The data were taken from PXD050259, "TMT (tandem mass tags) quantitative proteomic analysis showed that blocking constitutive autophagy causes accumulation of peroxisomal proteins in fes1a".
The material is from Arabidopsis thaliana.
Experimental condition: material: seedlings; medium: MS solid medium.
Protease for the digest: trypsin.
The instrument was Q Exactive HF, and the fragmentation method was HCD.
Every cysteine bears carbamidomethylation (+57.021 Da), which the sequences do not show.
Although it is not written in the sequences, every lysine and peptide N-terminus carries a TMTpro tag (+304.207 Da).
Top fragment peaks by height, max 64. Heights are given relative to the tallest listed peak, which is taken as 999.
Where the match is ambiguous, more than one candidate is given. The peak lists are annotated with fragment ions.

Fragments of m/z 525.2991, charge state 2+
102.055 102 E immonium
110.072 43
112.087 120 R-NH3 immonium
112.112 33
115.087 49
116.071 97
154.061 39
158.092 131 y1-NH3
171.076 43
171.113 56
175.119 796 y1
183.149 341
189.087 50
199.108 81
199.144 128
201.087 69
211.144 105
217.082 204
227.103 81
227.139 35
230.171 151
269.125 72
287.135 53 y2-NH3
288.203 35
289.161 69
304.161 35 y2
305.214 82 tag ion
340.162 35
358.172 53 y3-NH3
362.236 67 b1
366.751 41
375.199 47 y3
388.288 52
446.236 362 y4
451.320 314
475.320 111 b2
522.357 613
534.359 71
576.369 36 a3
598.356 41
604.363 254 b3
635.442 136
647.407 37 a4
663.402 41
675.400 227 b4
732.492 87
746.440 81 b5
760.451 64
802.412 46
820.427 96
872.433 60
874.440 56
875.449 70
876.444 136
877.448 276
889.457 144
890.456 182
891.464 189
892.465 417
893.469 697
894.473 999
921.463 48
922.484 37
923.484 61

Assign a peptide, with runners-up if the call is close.
GLEAAER
Chance of being right: 99%
Other candidates: none close

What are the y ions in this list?
y1, y2, y3 and y4.

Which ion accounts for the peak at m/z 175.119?
At m/z 175.119: y1, corresponding to the last residue (R), charge 1+.